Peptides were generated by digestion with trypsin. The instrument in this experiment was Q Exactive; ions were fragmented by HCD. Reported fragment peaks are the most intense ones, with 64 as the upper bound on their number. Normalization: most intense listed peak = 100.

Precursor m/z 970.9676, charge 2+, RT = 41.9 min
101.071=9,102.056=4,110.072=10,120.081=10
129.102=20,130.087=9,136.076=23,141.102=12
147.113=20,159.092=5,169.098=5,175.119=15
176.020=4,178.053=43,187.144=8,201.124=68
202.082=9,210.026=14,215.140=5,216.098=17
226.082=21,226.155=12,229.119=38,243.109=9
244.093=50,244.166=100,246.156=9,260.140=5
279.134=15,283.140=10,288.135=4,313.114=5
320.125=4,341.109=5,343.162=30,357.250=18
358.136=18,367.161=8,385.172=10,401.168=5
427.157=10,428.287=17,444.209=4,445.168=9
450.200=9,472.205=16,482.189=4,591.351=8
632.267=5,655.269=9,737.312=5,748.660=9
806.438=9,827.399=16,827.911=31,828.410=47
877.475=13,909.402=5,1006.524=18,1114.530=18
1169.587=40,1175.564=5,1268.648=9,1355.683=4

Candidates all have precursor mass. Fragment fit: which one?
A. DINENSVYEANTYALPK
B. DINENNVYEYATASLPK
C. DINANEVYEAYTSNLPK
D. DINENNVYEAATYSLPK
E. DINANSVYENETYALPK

Which one? A, DINENSVYEANTYALPK. Compare the matched b and y ions: 14 for A, 7 for B, 5 for C, 7 for D and 7 for E.

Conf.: confident
Matched peaks:
102.056	imm E
129.102	y1-H2O
130.087	y1-NH3
136.076	imm Y
147.113	y1
201.124	a2
202.082	int(NS)
216.098	int(NT)
226.082	int(NE-H2O)
226.155	y2-H2O
229.119	b2
244.093	int(NE)
244.166	y2
343.162	b3
357.250	y3
358.136	int(NEN)
428.287	y4
444.209	a4
445.168	int(NENS)
450.200	int(ANTY)
472.205	b4
591.351	y5
655.269	b6-H2O
806.438	y7
877.475	y8
1006.524	y9
1169.587	y10
1268.648	y11
1355.683	y12